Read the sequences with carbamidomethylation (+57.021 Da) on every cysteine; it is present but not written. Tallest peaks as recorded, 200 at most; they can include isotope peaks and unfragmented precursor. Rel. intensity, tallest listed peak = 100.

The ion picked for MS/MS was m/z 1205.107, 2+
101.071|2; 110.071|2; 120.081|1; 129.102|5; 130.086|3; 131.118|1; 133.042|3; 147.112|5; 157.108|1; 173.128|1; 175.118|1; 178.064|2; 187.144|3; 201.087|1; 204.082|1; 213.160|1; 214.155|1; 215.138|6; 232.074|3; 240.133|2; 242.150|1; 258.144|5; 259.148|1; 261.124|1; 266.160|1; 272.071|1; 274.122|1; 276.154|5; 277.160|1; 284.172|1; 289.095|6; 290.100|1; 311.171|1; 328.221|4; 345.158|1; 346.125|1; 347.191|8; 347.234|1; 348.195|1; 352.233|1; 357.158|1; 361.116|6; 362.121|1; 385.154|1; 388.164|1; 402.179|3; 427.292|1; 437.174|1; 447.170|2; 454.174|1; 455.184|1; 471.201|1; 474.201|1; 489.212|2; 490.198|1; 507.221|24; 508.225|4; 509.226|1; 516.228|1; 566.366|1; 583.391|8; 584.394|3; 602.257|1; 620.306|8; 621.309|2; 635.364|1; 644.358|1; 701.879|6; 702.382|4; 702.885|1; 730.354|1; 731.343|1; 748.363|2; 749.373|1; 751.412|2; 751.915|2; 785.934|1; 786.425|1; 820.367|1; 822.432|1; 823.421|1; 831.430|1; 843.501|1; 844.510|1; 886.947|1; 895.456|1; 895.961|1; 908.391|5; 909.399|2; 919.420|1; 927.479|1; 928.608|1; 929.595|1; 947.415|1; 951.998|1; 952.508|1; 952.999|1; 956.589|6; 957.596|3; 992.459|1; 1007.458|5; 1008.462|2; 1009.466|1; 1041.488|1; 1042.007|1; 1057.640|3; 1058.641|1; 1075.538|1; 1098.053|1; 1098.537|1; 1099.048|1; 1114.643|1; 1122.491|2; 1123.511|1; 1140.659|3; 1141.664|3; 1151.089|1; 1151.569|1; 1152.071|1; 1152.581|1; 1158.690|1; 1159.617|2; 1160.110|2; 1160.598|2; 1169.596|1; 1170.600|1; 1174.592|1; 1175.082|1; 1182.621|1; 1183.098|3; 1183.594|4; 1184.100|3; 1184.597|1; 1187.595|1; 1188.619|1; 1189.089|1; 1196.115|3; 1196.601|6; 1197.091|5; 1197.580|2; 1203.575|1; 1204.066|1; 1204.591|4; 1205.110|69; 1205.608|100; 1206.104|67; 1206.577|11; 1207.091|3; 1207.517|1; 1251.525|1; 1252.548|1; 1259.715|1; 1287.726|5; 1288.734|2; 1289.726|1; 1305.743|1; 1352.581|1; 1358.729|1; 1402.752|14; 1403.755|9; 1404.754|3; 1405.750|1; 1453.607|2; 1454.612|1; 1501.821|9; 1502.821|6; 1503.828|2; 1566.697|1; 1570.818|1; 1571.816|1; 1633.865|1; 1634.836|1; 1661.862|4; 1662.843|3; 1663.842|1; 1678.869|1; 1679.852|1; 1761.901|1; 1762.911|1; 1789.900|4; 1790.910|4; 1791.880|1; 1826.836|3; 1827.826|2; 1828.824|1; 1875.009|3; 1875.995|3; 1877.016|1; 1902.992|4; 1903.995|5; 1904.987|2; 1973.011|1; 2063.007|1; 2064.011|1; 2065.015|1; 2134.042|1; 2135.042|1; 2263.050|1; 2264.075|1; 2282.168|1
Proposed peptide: TLLVRPYITTEDVCQICAEK, 99%
PTMs: only the fixed ones
Elemental formula: C104H173N27O34S2
Cleavages seen: 17 of 19
Protein: Ras and Rab interactor 2 (RIN2, Q8WYP3)
Residues: 806-825
Species: Homo sapiens
Peak labels:
- 1205.608: p++ isotope
- 1205.110: p++
- 1206.104: p++ 2nd isotope
- 507.221: y4
- 1402.752: b12
- 1403.755: b12 isotope
- 1501.821: b13
- 347.191: y3
- 583.391: b5
- 620.306: y5
- 1502.821: b13 isotope
- 956.589: b8
- 289.095: int. CQ
- 215.138: b2
- 1196.601: p-NH3++
- 701.879: b12++
- 361.116: int. CAE
- 147.112: y1
- 258.144: y2-H2O
- 276.154: y2
- 1903.995: b16 isotope
- 908.391: y7
- 1007.458: y8
- 129.102: y1-H2O
- 1287.726: b11
- 1902.992: b16
- 508.225: y4 isotope
- 1789.900: b15
- 328.221: b3
- 702.382: b12++ isotope
- 1790.910: b15 isotope
- 1661.862: b14
- 957.596: b8 isotope
- 232.074: int. CA
- 133.042: imm. C(cam)
- 1875.009: a16
- 130.086: y1-NH3
- 1057.640: b9
- 187.144: a2
- 1196.115: p-H2O++
- 1404.754: b12 2nd isotope
- 402.179: int. CQI
- 1826.836: y15
- 584.394: b5 isotope
- 748.363: y6
- 909.399: y7 isotope
- 1904.987: b16 2nd isotope
- 1008.462: y8 isotope
- 1827.826: y15 isotope
- 1503.828: b13 2nd isotope
- 1288.734: b11 isotope
- 101.071: imm. Q
- 1122.491: y9
- 751.915: b13++ isotope
- 751.412: b13++
- 621.309: y5 isotope
- 1453.607: y12
- 489.212: y4-H2O
- 447.170: int. TTED
- 1058.641: b9 isotope
- 1633.865: a14
- 1158.690: b10
- 346.125: int. TED
- 1828.824: y15 2nd isotope
- 895.961: b15++ isotope
- 2063.007: b17
- 274.122: int. IC
- 843.501: b7
- 952.508: b16++ isotope
- 1454.612: y12 isotope
- 427.292: b4
- 2135.042: b18 isotope
- 951.998: b16++
- 749.373: y6 isotope
- 509.226: y4 2nd isotope
- 474.201: int. ICAE
- 348.195: y3 isotope
- 1251.525: y10
- 895.456: b15++
- 2064.011: b17 isotope
- 388.164: int. VCQ
- 731.343: y6-NH3
- 831.430: b14++
- 362.121: int. CAE isotope
- 242.150: int. QI
- 214.155: int. QI-CO
- 490.198: y4-NH3
- 259.148: y2-H2O isotope
- 730.354: y6-H2O
- 702.885: b12++ 2nd isotope
- 1352.581: y11
- 261.124: int. PY
- 345.158: int. ICA
- 2134.042: b18
- 1009.466: y8 2nd isotope
- 844.510: b7 isotope
- 822.432: b14-H2O++
- 1041.488: y17++
- 277.160: y2 isotope
- 1405.750: b12 3rd isotope
- 290.100: int. CQ isotope
- 1289.726: b11 2nd isotope
- 1566.697: y13
- 2065.015: b17 2nd isotope
- 1098.053: y18++
- 213.160: int. LV
- 635.364: b11-H2O++
- 886.947: b15-NH3++
- 644.358: b11++
- 201.087: int. AE
- 566.366: b5-NH3

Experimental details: The sample under study is from Homo sapiens. Recorded for this sample: run type: fraction series; strain: HCCLM3; material: cells; health: hepatocellular carcinoma; method: Q Exactive, data-dependent LC-MS/MS. The data were collected using HCD fragmentation.